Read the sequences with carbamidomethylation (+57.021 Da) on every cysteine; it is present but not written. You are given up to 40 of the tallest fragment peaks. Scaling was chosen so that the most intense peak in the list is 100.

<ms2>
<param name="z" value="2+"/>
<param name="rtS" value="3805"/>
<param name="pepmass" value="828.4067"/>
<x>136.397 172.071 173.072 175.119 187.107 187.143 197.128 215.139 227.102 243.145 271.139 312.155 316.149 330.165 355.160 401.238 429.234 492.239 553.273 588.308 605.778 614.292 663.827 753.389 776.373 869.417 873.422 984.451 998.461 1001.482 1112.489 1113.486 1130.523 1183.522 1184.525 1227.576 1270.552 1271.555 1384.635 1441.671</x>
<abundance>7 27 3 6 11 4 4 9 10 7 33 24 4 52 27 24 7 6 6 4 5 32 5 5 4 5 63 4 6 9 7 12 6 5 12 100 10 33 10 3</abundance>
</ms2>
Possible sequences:
- LTDVPEQPGMADGGLR (prob. 99%)
PTMs: none; Error: +0.2 ppm; Intensity explained: 68%; Backbone bonds with an ion: 9 of 15; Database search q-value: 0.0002; From protein: non-specific serine/threonine protein kinase (AXG93_2587s1380, A0A176WSA1); Residues: 502-517; Protein's organism: Marchantia polymorpha; Neutral mass: 1654.799 Da
Fragment assignments: y(1) at 175.119 | y(6) at 588.308 | y(8) at 776.373 | y(9) at 873.422 | y(10) at 1001.482 | y(11) at 1130.523 | y(12) at 1227.576 | y(12)²⁺ at 614.292 | y(13)²⁺ at 663.827 | y(14) at 1441.671 | b(2) at 215.139 | b(3) at 330.165 | b(4) at 429.234 | y(10)-NH3 at 984.451 | y(10)-H2O²⁺ at 492.239 | y(12)-NH3²⁺ at 605.778 | b(2)-H2O at 197.128 | b(3)-H2O at 312.155 | a(2) at 187.143 | a(4) at 401.238 | int. PE at 227.102 | int. TDV at 316.149 | int. PEQ at 355.160

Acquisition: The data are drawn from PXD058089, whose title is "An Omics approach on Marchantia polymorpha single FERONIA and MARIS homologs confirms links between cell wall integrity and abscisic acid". In terms of species, the sample is from Marchantia polymorpha. Recorded for this sample: run type: fraction series; material: thallus with rhizoids; pooled conditions: Tak-1, Tak-2, Mpfer-1, Mpmri-1; extract: strong cation exchange fractionation; fraction: SCX fraction 5. The proteins were cleaved with trypsin. Fragmentation by HCD; spectra measured on Q Exactive Plus.